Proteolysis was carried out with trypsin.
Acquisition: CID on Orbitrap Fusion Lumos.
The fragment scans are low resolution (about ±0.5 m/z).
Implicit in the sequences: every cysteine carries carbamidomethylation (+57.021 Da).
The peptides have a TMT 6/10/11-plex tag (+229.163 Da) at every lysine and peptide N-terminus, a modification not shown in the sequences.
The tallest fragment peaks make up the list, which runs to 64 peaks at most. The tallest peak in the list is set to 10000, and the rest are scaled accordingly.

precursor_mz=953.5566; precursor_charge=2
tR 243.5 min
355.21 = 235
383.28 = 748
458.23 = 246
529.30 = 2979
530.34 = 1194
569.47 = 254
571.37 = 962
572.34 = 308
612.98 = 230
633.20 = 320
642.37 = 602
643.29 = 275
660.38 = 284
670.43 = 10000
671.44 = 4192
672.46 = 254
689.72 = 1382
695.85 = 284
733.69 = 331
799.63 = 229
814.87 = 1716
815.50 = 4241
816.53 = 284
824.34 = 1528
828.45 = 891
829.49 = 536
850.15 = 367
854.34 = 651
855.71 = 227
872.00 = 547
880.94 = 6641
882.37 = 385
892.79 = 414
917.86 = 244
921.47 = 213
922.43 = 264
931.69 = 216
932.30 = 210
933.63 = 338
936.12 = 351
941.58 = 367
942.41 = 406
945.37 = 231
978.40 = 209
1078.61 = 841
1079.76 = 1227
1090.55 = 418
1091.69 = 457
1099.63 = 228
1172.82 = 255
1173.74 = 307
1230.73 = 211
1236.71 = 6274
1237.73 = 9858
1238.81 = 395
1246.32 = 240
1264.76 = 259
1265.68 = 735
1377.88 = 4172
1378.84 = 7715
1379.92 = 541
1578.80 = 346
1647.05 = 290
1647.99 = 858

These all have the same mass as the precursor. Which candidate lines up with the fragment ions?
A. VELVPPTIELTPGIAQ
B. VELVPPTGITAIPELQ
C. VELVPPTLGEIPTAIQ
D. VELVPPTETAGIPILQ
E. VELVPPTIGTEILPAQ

C - VELVPPTLGEIPTAIQ. Totals of matched b and y ions: 7 for A, 6 for B, 12 for C, 6 for D and 7 for E.

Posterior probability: 99%
Matched peaks:
529.30,y5
642.37,y6
828.45,y8
941.58,y9
1236.71,y12
458.23,b2
571.37,b3
670.43,b4
1078.61,b8
1264.76,b10
1377.88,b11
1647.05,b14
530.34,y5 13C
572.34,b3 13C
643.29,y6 13C
671.44,b4 13C
829.49,y8 13C